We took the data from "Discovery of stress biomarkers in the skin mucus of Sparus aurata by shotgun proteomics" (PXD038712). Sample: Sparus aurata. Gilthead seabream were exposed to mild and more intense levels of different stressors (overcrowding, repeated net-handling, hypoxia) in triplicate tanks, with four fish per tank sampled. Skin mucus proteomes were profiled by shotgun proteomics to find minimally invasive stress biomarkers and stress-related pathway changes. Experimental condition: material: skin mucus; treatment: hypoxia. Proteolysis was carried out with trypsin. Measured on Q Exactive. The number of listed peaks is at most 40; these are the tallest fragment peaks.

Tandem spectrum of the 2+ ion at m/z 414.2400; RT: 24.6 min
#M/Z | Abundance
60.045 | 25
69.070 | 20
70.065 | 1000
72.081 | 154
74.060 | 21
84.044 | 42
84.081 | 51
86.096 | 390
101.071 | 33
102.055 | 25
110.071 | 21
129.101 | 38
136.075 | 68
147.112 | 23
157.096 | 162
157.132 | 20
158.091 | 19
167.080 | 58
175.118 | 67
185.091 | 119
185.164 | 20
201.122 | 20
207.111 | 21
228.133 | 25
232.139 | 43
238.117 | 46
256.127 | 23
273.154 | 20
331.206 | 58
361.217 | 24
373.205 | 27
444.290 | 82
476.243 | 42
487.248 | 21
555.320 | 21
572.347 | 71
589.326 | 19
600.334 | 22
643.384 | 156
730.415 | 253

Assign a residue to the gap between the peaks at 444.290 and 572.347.
The difference is 128.057, which corresponds to glutamine (Q), residue mass 128.059.

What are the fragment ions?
{"imm(S)": 60.05, "imm(P)": 70.07, "imm(V)": 72.08, "imm(Q-NH3)": 84.04, "imm(L/I)": 86.10, "imm(Q)": 101.07, "a2": 157.10, "y1-NH3": 158.09, "b2-H2O": 167.08, "y1": 175.12, "b2": 185.09, "a3": 228.13, "y2": 232.14, "b3-H2O": 238.12, "b3": 256.13, "y3": 331.21, "y4": 444.29, "y5-NH3": 555.32, "y5": 572.35, "y6": 643.38, "y7": 730.42}

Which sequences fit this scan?
* PSAQLVGR | very high, 99%

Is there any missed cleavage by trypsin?
None present.

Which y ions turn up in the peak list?
y1, y2, y3, y4, y5, y6 and y7.

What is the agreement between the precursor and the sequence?
The theoretical value, m/z 414.2403, yields a relative error of -0.8 ppm.